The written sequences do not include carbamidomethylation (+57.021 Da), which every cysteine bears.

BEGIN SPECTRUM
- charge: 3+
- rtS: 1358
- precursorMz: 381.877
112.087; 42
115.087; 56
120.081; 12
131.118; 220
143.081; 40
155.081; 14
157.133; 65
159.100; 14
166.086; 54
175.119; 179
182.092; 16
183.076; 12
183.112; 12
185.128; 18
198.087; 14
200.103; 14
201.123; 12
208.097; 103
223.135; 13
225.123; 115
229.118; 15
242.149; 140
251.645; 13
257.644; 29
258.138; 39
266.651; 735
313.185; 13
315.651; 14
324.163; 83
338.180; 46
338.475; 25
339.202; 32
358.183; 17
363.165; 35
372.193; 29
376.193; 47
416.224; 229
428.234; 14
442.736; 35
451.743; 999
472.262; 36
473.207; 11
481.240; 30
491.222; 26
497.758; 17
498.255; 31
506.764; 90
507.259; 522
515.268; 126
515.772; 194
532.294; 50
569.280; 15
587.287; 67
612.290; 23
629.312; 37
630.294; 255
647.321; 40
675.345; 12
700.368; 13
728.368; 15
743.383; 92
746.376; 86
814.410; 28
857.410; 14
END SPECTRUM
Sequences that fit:
* LQAAIDSNRR, secure, 99%
Formula: C46H82N18O16
Share of listed intensity explained: 81%
Residues the ladder does not order: A4-I5, N8-R9
Peak assignments:
  112.087 immonium R-NH3
  115.087 int. AA-CO
  143.081 int. AA
  157.133 int. AI-CO
  175.119 y1
  185.128 int. AI
  200.103 int. QA
  201.123 int. ID-CO
  223.135 y3^2
  225.123 b2-NH3
  229.118 int. ID
  242.149 b2
  257.644 y4-H2O^2
  258.138 y4-NH3^2
  266.651 y4^2
  313.185 b3
  315.651 y5-NH3^2
  324.163 y5^2
  358.183 int. SNR
  372.193 y6-NH3^2
  416.224 y7^2
  428.234 y3-NH3
  442.736 y8-H2O^2
  451.743 y8^2
  473.207 int. DSNR
  506.764 y9-H2O^2
  507.259 y9-NH3^2
  515.268 y4-NH3
  515.772 y9^2
  532.294 y4
  629.312 y5-H2O
  630.294 y5-NH3
  647.321 y5
  743.383 y6-NH3
  814.410 y7-NH3

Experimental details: Origin (species): Homo sapiens. Fragmentation: HCD.